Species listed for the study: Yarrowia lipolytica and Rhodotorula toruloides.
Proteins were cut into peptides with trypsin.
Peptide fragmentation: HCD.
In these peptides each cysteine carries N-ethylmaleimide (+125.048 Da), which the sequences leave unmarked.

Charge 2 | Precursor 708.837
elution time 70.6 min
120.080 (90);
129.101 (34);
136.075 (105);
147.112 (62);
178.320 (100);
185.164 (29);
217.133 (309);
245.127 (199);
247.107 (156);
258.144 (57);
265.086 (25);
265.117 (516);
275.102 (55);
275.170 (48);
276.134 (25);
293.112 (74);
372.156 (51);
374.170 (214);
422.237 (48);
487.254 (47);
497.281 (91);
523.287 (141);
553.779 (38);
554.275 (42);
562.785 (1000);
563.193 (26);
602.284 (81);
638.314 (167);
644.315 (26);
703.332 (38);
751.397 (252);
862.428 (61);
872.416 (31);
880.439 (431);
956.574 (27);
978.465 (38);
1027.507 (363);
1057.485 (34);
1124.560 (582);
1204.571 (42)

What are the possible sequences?
EYPFELDTFQK
Confidence: confident, 99%

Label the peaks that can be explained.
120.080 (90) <F immonium>;
129.101 (34) <y1-H2O>;
136.075 (105) <Y immonium>;
147.112 (62) <y1>;
178.320 (100) <?>;
185.164 (29) <?>;
217.133 (309) <internal PF-CO>;
245.127 (199) <internal PF>;
247.107 (156) <?>;
258.144 (57) <y2-NH3>;
265.086 (25) <?>;
265.117 (516) <a2>;
275.102 (55) <b2-H2O>;
275.170 (48) <y2>;
276.134 (25) <internal FQ>;
293.112 (74) <b2>;
372.156 (51) <b3-H2O>;
374.170 (214) <internal PFE>;
422.237 (48) <y3>;
487.254 (47) <internal PFEL>;
497.281 (91) <?>;
523.287 (141) <y4>;
553.779 (38) <y9-H2O++>;
554.275 (42) <y9-NH3++>;
562.785 (1000) <y9++>;
563.193 (26) <?>;
602.284 (81) <internal PFELD>;
638.314 (167) <y5>;
644.315 (26) <y10++>;
703.332 (38) <internal PFELDT>;
751.397 (252) <y6>;
862.428 (61) <y7-H2O>;
872.416 (31) <?>;
880.439 (431) <y7>;
956.574 (27) <?>;
978.465 (38) <?>;
1027.507 (363) <y8>;
1057.485 (34) <?>;
1124.560 (582) <y9>;
1204.571 (42) <?>